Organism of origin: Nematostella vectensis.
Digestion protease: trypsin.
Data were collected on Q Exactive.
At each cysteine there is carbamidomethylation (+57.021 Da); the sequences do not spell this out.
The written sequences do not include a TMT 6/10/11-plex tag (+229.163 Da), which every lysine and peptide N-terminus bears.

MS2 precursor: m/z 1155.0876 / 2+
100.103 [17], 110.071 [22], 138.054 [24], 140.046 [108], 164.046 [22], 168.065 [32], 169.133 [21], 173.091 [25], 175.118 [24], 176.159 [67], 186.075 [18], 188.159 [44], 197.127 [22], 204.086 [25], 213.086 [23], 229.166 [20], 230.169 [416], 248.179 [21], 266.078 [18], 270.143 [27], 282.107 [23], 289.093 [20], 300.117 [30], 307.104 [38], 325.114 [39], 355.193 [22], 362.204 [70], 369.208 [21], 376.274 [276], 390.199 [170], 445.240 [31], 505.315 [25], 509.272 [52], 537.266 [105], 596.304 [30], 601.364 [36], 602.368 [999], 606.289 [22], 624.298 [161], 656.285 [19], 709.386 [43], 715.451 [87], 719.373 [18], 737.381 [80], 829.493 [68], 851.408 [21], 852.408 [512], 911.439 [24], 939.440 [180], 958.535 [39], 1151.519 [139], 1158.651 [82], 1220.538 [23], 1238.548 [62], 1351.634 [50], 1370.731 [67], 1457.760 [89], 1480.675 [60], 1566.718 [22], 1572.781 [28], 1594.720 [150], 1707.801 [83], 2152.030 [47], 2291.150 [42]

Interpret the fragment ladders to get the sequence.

The precursor at m/z 1155.0876 with charge 2+ has a neutral mass of 2308.161 Da.

Stepping through the y ions from the C-terminus, beginning from water plus a proton (19.018):
y1 376.274: +357.256 = K(+229.16)
y2 505.315: +129.041 = E
y3 602.368: +97.053 = P
y4 715.451: +113.083 = L/I
y5 829.493: +114.042 = N
y6 958.535: +129.042 = E
y8 1158.651: +200.116 = tentatively L/I + S, or T + V, order unknown
y10 1370.731: +212.080 = tentatively D + P, order unknown
y11 1457.760: +87.029 = S
y12 1572.781: +115.021 = D
What is left from the last y ion to MH+: 736.39 = a gap of unknown composition

The b series is read from the N-terminus and starts from a proton (1.007):
b1 390.199: +389.192 = C(+57.02) with the terminal +229.16
b2 537.266: +147.067 = F
b3 624.298: +87.032 = S
b4 737.381: +113.083 = L/I
b5 852.408: +115.027 = D
b6 939.440: +87.032 = S
b8 1151.519: +212.079 = tentatively D + P, order unknown
b9 1238.548: +87.029 = S
b10 1351.634: +113.086 = L/I
b11 1480.675: +129.041 = E
b12 1594.720: +114.045 = N
b13 1707.801: +113.081 = L/I
Subtract the last b ion from the whole peptide (MH+, less water): 583.36 = a gap of unknown composition

Together the steps give CFSLDS[212.079]SLENLPEK, with each open stretch written as its mass. Leu and Ile weigh the same, so both are written L.

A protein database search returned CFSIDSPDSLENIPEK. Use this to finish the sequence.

212.079 = PD (calculated 212.080)
The whole peptide comes to 2308.166 Da, against 2308.161 measured.

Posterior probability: 0.99
Peak identities: {"y1": 376.274, "y2": 505.315, "y3": 602.368, "y4": 715.451, "y5": 829.493, "y6": 958.535, "y8": 1158.651, "y10": 1370.731, "y11": 1457.760, "y12": 1572.781, "b1": 390.199, "b2": 537.266, "b3": 624.298, "b4": 737.381, "b5": 852.408, "b6": 939.440, "b8": 1151.519, "b9": 1238.548, "b10": 1351.634, "b11": 1480.675, "b12": 1594.720, "b13": 1707.801, "b3-H2O": 606.289, "b4-H2O": 719.373, "b9-H2O": 1220.538, "a1": 362.204, "a2": 509.272, "a3": 596.304, "a4": 709.386, "a6": 911.439, "a12": 1566.718, "PD internal": 213.086, "DSP-H2O internal": 282.107, "DSP internal": 300.117, "PDSLEN internal": 656.285, "whole tag": 230.169}